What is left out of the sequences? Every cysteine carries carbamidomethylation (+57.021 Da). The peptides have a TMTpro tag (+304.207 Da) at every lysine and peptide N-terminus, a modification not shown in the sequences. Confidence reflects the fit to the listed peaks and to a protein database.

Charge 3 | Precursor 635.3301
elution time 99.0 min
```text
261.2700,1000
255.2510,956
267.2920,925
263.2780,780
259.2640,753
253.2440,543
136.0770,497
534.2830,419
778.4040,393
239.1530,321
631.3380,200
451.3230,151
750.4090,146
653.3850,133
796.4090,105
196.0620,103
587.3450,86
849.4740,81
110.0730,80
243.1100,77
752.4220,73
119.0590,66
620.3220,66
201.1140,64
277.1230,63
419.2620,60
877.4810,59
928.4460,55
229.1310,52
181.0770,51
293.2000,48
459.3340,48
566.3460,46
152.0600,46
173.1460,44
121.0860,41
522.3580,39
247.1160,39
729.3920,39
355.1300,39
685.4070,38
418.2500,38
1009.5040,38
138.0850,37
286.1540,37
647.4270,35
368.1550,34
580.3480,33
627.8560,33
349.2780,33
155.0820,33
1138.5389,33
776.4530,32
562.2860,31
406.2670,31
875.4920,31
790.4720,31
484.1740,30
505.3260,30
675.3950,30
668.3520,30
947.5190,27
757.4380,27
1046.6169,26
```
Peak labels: 419.2620 (b1), 451.3230 (y1), 534.2830 (b2), 566.3460 (y2), 631.3380 (b3), 653.3850 (y3), 778.4040 (b4), 877.4810 (b5), 928.4460 (y5), 1009.5040 (y6-H2O)
Suggested sequence: NDPFVVDCSDK, probability 99%
Calculated monoisotopic mass: 1902.9643 Da
Precursor error: +2.2 ppm
Explained intensity: 16%
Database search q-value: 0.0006
Stretches of unproven order: D7-C8

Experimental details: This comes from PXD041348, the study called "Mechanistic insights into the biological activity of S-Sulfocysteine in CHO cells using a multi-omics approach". This one is from Cricetulus griseus. Experimental condition: run type: fraction series; strain: CHO-K1 GS; material: cells; extract: tryptic peptides, high pH reversed-phase fraction; fraction: fraction 2. Proteins were subjected to digestion with trypsin. Acquisition instrument: timsTOF Pro.